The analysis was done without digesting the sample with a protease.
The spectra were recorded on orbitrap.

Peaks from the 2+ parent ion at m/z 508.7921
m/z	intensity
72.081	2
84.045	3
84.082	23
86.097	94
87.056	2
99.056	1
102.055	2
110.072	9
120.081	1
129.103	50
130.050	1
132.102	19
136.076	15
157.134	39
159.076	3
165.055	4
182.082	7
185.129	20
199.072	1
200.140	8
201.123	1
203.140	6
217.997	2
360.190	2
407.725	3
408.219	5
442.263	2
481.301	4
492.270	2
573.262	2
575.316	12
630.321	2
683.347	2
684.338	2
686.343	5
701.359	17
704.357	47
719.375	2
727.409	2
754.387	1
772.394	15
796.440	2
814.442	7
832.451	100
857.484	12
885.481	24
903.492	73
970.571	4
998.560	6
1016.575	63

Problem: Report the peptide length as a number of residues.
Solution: The peptide has 9 residues.

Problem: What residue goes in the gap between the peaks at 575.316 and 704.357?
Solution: Peak-to-peak difference 129.041; matches glutamate (E), residue mass 129.043.

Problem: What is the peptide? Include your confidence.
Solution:
* LAKERESAL [99%]

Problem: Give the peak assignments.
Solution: 132.102 y1 | 203.140 y2 | 575.316 y5 | 704.357 y6 | 832.451 y7 | 903.492 y8 | 185.129 b2 | 442.263 b4 | 727.409 b6 | 814.442 b7 | 407.725 b7++ | 885.481 b8 | 686.343 y6-H2O | 408.219 y7-NH3++ | 796.440 b7-H2O | 157.134 a2 | 857.484 a8 | 1016.575 precursor | 159.076 int(SA) | 200.140 int(AK) | 84.045 imm E-H2O | 84.082 imm K-NH3 | 86.097 imm L/I | 102.055 imm E

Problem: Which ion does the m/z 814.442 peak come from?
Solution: The m/z 814.442 peak is b7, meaning the first 7 residues (LAKERES), charge 1+.